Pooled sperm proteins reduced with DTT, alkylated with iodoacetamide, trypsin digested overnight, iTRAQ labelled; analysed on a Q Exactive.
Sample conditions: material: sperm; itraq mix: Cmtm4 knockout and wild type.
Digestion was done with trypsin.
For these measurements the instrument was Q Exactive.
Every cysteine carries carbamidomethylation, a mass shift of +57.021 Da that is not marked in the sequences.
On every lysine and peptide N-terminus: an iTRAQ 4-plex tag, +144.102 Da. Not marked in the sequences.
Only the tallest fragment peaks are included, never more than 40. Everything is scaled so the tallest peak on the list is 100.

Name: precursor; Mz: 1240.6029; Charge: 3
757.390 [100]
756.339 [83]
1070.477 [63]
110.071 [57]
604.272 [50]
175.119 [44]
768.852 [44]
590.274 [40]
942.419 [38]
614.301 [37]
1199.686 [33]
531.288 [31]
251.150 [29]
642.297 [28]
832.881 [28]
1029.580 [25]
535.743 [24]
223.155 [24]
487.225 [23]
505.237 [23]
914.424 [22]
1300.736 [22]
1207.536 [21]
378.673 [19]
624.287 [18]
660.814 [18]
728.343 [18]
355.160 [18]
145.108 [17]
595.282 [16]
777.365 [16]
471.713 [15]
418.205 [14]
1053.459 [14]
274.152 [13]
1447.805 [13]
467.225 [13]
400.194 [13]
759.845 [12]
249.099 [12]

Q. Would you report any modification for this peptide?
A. No, none.

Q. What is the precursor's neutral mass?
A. It is 3718.787 Da, since (m/z − 1.00728) × 3 gives that value.

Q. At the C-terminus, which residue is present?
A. R, that is, arginine.

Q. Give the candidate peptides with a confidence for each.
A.
  EGSSHNWQHITDQIGMFCFTGLKPEQVER (almost certain)

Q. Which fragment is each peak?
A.
- 757.39: y6
- 756.34: b6
- 1070.48: b8
- 110.07: immonium H
- 604.27: b9++
- 175.12: y1
- 768.85: b12++
- 942.42: b7
- 614.30: a5
- 1199.69: y9
- 531.29: y4
- 251.15: internal HI
- 642.30: b5
- 832.88: b13++
- 1029.58: y7
- 535.74: b8++
- 223.16: internal HI-CO
- 487.23: b4-H2O
- 505.24: b4
- 914.42: a7
- 1300.74: y10
- 1207.54: b9
- 378.67: b6++
- 624.29: b5-H2O
- 660.81: b10++
- 728.34: a6
- 355.16: internal PEQ
- 145.11: whole tag
- 471.71: b7++
- 418.21: b3
- 1053.46: b8-NH3
- 274.15: b1
- 1447.81: y11
- 467.23: internal HITD
- 400.19: b3-H2O
- 759.85: b12-H2O++